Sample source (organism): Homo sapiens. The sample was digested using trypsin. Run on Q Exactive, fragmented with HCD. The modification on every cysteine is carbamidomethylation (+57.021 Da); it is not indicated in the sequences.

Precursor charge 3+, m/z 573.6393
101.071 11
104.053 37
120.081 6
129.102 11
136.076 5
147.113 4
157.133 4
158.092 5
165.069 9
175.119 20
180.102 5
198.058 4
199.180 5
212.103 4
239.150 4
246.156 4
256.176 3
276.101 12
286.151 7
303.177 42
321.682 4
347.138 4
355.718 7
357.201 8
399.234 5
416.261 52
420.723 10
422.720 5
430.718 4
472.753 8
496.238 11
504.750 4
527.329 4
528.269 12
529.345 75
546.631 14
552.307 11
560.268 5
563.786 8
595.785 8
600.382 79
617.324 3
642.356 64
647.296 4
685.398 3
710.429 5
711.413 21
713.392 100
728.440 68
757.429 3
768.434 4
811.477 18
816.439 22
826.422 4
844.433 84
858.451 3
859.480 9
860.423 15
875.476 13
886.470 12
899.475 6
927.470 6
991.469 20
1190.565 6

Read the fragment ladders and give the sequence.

The neutral mass of the precursor (m/z 573.6393, 3+) is 1717.896 Da.

In the y series, reading runs from the C-terminus and begins at water plus a proton (19.018):
y1 175.119: +156.101 = R
y2 246.156: +71.037 = A
y3 303.177: +57.021 = G
y4 416.261: +113.084 = L/I
y5 529.345: +113.084 = L/I
y6 600.382: +71.037 = A
y7 728.440: +128.058 = Q
y8 875.476: +147.036 = M(+15.99)
End of the y ladder to MH+: 843.43 = a stretch of undetermined residues

Stepping through the b ions from the N-terminus, beginning from a proton (1.007):
b2 256.176: +255.169 = maybe R + V; order not shown
b 527.329: +271.153 = a stretch of undetermined residues
b 642.356: +115.027 = D
b 713.392: +71.036 = A
b 844.433: +131.041 = M
b 991.469: +147.036 = M(+15.99)
b 1190.565: +199.096 = maybe A + Q; order not shown

These singly charged ions give only part of the sequence: (255.169 Da)(271.153 Da)DAMM(+15.99)QALLGAR. L = Leu or Ile.

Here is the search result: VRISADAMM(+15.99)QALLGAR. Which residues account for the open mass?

Gap 255.169 -> VR (255.170)
Gap 271.153 -> ISA (271.153)
The peptide's calculated mass is 1717.897 Da.

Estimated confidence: 0.98
Fragment annotation: 101.071 (imm(Q)), 104.053 (imm(M)), 120.081 (b2-NH3++), 158.092 (y1-NH3), 175.119 (y1), 239.150 (b2-NH3), 246.156 (y2), 256.176 (b2), 276.101 (internal-M(+15.99)Q), 286.151 (y3-NH3), 303.177 (y3), 321.682 (b6++), 347.138 (internal-M(+15.99)QA), 357.201 (b7++), 399.234 (y4-NH3), 416.261 (y4), 422.720 (b8++), 496.238 (b9++), 527.329 (b5), 529.345 (y5), 552.307 (p-CH4SO+++), 560.268 (b10++), 595.785 (b11++), 600.382 (y6), 642.356 (b6), 685.398 (a7), 711.413 (y7-NH3), 713.392 (b7), 728.440 (y7), 811.477 (y8-CH4SO), 816.439 (a8), 826.422 (b8-H2O), 844.433 (b8), 858.451 (y8-NH3), 875.476 (y8), 927.470 (b9-CH4SO), 991.469 (b9), 1190.565 (b11)